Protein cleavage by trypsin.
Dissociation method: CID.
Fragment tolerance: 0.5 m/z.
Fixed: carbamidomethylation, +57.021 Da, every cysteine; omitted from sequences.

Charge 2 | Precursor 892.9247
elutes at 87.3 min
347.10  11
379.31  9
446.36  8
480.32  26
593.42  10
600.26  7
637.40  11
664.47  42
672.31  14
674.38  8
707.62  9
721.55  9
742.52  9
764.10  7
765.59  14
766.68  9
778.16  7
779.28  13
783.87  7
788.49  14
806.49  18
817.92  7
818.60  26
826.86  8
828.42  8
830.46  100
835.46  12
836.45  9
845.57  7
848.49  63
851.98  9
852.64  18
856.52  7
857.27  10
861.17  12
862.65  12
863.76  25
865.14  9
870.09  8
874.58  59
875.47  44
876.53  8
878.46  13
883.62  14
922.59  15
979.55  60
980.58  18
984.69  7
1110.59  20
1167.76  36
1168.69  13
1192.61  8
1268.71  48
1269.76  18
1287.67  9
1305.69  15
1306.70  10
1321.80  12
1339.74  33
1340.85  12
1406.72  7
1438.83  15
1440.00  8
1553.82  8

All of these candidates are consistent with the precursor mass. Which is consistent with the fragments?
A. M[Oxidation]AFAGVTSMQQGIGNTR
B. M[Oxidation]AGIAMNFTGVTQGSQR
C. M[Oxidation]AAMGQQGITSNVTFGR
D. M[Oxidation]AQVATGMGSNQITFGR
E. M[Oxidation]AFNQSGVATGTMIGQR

D - M[Oxidation]AQVATGMGSNQITFGR.

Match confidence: very strong
Assignments:
y9	979.55
y12	1268.71
y11	1167.76
y13	1339.74
y7-NH3	818.60
y4	480.32
y10	1110.59
y9 13C	980.58
y12 13C	1269.76
b8	806.49
y14	1438.83
b13	1305.69
y8	922.59
b8-H2O	788.49
y11 13C	1168.69
y7	835.46
y13 13C	1340.85
y13-H2O	1321.80
b3	347.10
b13 13C	1306.70
y5	593.42
b13-H2O	1287.67
y3	379.31
y6	721.55
y14 13C	1440.00
b12	1192.61
b15	1553.82
b4	446.36
y15^2	783.87
b14	1406.72
b9-H2O	845.57
b6-H2O	600.26